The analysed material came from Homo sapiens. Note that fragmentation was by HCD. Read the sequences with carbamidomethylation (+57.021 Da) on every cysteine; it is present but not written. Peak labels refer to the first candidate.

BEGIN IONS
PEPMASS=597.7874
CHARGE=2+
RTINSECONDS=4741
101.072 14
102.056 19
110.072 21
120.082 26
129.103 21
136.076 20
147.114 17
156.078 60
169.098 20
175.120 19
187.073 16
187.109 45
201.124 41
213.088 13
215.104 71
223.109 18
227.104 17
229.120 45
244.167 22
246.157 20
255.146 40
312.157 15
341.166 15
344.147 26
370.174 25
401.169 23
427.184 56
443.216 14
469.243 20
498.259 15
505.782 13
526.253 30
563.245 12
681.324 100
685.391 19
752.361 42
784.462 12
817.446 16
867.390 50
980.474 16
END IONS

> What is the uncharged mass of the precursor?
1193.560 Da [(m/z − 1.00728) × 2].

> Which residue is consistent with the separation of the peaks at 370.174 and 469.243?
The two peaks differ by 99.069; this matches valine (V), residue mass 99.068.

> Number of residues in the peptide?
The peptide is 11 residues long.

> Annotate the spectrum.
ion	m/z
y1 +H	156.078
y2 +V	255.146
y3 +D	370.174
y4 +V	469.243
y6 +PD	681.324
y6 2+	341.166
y7 +A	752.361
y8 +N[Deamidated]	867.390
y9 +I	980.474
b2 +VD	215.104
b4 +IN[Deamidated]	443.216
a2	187.109
int(AP)	169.098
int(N[Deamidated]A)	187.073
int(DI-CO)	201.124
int(PD)	213.088
int(DI)	229.120
int(PDV)	312.157
int(DIN[Deamidated])	344.147
int(PDVD)	427.184
int(PDVDV)	526.253
imm. H	110.072

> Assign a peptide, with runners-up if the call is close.
VDIN[Deamidated]APDVDVH (confidence 99%)

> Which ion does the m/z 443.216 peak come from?
The ion b4 accounts for m/z 443.216: the first 4 residues (VDIN), charge 1+.